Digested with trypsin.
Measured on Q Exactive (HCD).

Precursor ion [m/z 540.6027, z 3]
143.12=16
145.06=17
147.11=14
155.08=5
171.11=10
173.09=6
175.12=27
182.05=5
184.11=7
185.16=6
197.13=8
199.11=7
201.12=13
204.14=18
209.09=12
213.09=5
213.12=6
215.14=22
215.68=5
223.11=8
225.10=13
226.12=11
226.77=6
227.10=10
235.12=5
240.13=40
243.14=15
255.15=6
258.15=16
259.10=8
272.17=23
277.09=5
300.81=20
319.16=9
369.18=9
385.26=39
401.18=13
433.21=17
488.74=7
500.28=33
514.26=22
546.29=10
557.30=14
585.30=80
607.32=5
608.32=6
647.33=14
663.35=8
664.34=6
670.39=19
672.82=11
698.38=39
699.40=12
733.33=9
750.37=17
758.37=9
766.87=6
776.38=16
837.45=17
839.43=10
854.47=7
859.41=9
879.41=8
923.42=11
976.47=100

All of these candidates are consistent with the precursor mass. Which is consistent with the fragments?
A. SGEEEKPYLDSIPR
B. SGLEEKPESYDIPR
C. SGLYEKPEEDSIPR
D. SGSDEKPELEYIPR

The peptide is SGLEEKPESYDIPR (B).

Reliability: 0.99
Fragment annotation: b2 (145.06), y1 (175.12), b3-H2O (240.13), y2-NH3 (255.15), b3 (258.15), y2 (272.17), b4-H2O (369.18), y3 (385.26), y8++ (488.74), y4 (500.28), y5 (663.35), y11-H2O++ (672.82), y6 (750.37), y13-NH3++ (758.37), y7 (879.41), y8 (976.47)